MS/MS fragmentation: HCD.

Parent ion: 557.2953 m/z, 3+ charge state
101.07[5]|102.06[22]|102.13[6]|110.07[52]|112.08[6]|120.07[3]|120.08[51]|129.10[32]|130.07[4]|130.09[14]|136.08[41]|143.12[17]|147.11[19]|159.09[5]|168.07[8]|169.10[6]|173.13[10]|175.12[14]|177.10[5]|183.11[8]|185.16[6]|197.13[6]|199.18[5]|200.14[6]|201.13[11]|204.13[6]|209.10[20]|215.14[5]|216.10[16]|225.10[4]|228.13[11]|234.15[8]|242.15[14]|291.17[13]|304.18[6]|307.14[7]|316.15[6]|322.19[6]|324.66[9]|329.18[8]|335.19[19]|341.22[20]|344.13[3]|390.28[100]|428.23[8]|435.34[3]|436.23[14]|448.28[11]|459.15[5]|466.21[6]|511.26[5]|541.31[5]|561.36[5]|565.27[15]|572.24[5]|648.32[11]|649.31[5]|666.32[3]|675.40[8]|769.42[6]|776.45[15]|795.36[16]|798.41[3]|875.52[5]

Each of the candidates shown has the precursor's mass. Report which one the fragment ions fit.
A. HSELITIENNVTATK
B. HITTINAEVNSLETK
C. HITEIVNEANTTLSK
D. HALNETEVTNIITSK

The peptide is HALNETEVTNIITSK (D). Matching the b and y ions to the spectrum gives 2 for A, 1 for B, 3 for C and 14 for D.

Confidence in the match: confident, 99%
Ions assigned:
* 147.11 = y1
* 234.15 = y2
* 335.19 = y3
* 448.28 = y4
* 561.36 = y5
* 675.40 = y6
* 776.45 = y7
* 875.52 = y8
* 209.10 = b2
* 322.19 = b3
* 436.23 = b4
* 565.27 = b5
* 666.32 = b6
* 795.36 = b7
* 129.10 = y1-H2O
* 130.09 = y1-NH3
* 159.09 = y3-H2O 2+
* 304.18 = b3-H2O
* 648.32 = b6-H2O
* 324.66 = b6-H2O 2+
* 329.18 = internal-TNI
* 341.22 = internal-NII
* 102.06 = imm. E
* 110.07 = imm. H